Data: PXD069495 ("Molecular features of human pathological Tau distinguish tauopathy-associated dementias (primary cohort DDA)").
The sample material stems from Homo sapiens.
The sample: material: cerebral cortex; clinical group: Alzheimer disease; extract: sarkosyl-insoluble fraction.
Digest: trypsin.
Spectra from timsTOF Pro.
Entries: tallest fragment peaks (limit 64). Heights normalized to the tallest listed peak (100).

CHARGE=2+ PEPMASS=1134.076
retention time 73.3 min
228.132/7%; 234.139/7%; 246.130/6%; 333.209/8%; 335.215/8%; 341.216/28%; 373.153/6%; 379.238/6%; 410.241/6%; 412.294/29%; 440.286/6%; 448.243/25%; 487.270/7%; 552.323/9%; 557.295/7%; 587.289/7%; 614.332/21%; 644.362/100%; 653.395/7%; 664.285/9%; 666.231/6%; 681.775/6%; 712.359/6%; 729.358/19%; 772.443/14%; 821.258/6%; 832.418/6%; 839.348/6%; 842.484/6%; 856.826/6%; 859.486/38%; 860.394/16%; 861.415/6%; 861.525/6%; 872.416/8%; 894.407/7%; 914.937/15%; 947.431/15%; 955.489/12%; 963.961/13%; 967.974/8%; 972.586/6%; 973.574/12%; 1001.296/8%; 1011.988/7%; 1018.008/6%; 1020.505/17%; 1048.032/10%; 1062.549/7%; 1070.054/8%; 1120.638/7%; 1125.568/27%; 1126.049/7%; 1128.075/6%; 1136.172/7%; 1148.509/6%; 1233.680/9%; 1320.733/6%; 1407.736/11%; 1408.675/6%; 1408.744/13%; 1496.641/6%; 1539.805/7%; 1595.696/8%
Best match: GAVLVC(pam)DMSSNFLSKPVDVSK - high
Chemical formula: C98H163N25O32S2 | Calculated mass: 2266.1337 Da | Share of listed intensity explained: 63% | Cleavages seen: 16 of 20 | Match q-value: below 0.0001 | Species: Homo sapiens
Fragment matches:
b3 228.132
y3 333.209
b4 341.216
a5 412.294
b5 440.286
y4 448.243
b6 614.332
y6 644.362
b7 729.358
y7 772.443
y8 859.486
b8 860.394
b9 947.431
y17(2+) 963.961
b18(2+) 967.974
y9 972.586
y18-NH3(2+) 1011.988
y18(2+) 1020.505
y19(2+) 1070.054
p-NH3(2+) 1125.568
b11 1148.509
y11 1233.680
y12 1320.733
y13 1407.736
b13 1408.675
y13 isotope 1408.744